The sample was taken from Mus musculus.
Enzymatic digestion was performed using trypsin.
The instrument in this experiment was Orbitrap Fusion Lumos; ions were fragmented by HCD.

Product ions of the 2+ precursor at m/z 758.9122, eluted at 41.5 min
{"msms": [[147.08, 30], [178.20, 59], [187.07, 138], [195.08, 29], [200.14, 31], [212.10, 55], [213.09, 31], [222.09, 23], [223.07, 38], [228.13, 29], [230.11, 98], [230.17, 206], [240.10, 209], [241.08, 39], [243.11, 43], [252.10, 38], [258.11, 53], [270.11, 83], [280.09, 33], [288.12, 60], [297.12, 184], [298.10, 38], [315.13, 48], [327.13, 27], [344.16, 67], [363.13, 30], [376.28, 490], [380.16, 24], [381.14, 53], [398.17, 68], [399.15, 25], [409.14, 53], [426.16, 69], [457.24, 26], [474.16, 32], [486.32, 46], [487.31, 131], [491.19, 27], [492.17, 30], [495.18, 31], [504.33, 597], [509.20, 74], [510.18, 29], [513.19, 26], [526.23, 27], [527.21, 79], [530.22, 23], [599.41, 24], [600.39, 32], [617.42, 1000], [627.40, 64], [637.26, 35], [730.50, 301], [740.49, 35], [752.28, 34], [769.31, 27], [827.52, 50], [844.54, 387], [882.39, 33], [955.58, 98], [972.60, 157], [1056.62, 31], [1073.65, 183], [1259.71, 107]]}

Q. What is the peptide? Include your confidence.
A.
1) EQGETQNILQK(+229.16) (prob. 99%)

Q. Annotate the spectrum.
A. internal GE at 187.07; internal NI-CO at 200.14; internal NI at 228.13; a2 at 230.11; whole tag at 230.17; b2-H2O at 240.10; b2-NH3 at 241.08; internal QN at 243.11; b2 at 258.11; internal GET-H2O at 270.11; internal GET at 288.12; b3-H2O at 297.12; b3-NH3 at 298.10; b3 at 315.13; internal TQN at 344.16; y1 at 376.28; b4-H2O at 426.16; internal TQNI at 457.24; y2-H2O at 486.32; y2-NH3 at 487.31; y2 at 504.33; b5-H2O at 527.21; y3-H2O at 599.41; y3-NH3 at 600.39; y3 at 617.42; y4 at 730.50; b7-H2O at 769.31; y5-NH3 at 827.52; y5 at 844.54; b8-H2O at 882.39; y6-NH3 at 955.58; y6 at 972.60; y7-NH3 at 1056.62; y7 at 1073.65; y9 at 1259.71